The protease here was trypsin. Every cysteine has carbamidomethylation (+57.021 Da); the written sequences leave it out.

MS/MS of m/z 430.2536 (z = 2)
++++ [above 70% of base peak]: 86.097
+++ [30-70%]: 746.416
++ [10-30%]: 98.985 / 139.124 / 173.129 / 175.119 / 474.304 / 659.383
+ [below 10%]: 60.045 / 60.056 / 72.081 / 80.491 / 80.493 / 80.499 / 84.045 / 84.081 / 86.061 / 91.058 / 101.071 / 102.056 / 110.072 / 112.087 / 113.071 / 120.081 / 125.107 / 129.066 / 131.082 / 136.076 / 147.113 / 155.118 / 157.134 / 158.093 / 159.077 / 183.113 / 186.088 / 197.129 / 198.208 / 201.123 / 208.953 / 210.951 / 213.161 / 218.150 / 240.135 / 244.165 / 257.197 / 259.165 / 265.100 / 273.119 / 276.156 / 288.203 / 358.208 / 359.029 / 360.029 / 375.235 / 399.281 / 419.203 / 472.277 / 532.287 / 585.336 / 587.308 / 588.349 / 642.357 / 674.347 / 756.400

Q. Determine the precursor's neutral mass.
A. 858.493 Da, where the mass equals 2 times (m/z − 1.00728).

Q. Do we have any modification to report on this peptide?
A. The answer is no.

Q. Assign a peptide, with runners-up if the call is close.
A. LSGQVSLR - 0.99

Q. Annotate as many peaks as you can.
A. 60.045 [imm(S)]; 72.081 [imm(V)]; 84.045 [imm(Q-NH3)]; 86.097 [imm(L/I)]; 101.071 [imm(Q)]; 112.087 [imm(R-NH3)]; 158.093 [y1-NH3]; 173.129 [a2]; 175.119 [y1]; 183.113 [b2-H2O]; 186.088 [internal GQ]; 201.123 [b2]; 240.135 [b3-H2O]; 273.119 [internal SGQ]; 288.203 [y2]; 358.208 [y3-NH3]; 375.235 [y3]; 474.304 [y4]; 585.336 [y5-NH3]; 642.357 [y6-NH3]; 659.383 [y6]; 746.416 [y7]

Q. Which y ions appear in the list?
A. y1, y2, y3, y4, y6 and y7.

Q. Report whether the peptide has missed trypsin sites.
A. None.

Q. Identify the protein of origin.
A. Putative heat shock protein (G4VJ99), residues 112 to 119; the same sequence is also encoded elsewhere (other genes: 1).